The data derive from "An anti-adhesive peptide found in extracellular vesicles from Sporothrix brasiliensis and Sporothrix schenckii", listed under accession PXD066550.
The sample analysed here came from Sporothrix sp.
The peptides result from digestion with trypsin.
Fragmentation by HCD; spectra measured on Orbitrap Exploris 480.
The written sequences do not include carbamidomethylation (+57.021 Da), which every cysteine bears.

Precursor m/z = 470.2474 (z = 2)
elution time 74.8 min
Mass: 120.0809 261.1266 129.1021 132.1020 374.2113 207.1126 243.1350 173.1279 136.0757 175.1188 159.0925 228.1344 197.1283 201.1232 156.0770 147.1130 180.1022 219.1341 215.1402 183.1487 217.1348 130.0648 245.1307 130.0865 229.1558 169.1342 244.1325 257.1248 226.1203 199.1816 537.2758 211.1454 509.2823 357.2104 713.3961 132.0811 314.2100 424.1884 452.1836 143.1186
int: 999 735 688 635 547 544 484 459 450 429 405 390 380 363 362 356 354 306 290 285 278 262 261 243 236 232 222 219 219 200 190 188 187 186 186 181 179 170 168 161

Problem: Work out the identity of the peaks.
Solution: 132.1020 y1; 219.1341 y2; 261.1266 b2; 374.2113 b3; 537.2758 b4; 201.1232 y2-18; 197.1283 b2-64; 509.2823 a4; 424.1884 internal M[Oxidation]LY; 136.0757 imm Y

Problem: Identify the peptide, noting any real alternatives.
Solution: IM[Oxidation]LYPSSI 0.98

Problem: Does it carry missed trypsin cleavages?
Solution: No missed cleavages.

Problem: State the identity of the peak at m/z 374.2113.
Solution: m/z 374.2113 is identified as b3, representing the first 3 residues (IML), charge 1+.

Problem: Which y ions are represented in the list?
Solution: y1 and y2.